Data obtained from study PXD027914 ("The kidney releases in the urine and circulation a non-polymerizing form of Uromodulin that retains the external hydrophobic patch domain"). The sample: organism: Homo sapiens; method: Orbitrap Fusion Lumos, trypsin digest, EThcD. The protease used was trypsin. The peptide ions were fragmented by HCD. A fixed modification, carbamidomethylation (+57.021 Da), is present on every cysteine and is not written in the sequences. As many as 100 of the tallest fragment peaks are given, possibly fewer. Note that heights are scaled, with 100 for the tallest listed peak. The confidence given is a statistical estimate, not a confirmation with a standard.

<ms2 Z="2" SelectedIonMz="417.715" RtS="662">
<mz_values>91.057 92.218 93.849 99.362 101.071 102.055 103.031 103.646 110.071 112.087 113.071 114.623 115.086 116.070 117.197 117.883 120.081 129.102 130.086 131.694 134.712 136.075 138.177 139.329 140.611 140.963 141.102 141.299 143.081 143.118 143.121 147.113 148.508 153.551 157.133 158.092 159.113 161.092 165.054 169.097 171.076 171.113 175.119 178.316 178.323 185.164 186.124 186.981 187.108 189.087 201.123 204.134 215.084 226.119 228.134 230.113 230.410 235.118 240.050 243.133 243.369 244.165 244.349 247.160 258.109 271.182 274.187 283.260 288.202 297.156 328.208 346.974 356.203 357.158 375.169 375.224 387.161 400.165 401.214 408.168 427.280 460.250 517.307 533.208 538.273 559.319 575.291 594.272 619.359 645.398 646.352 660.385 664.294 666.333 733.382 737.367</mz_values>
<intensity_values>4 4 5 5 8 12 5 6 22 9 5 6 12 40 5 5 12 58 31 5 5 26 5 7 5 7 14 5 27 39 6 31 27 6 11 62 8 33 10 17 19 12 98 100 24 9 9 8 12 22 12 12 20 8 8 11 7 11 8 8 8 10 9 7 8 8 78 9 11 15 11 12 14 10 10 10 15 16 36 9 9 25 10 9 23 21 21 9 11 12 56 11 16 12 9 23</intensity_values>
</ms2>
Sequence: PAQHPER
Estimated confidence: 95%
Monoisotopic mass: 833.4144 Da
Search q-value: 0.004
Observed mass: 833.415 Da
Termini: one end was not made by the enzyme
Residues the ladder does not order: P5-E6
What each peak is:
immonium Q	101.071
immonium E	102.055
immonium H	110.071
immonium R-NH3	112.087
a2	141.102
y1-NH3	158.092
b2	169.097
y1	175.119
b3	297.156
y3	401.214
y4	538.273
y5	666.333
y6	737.367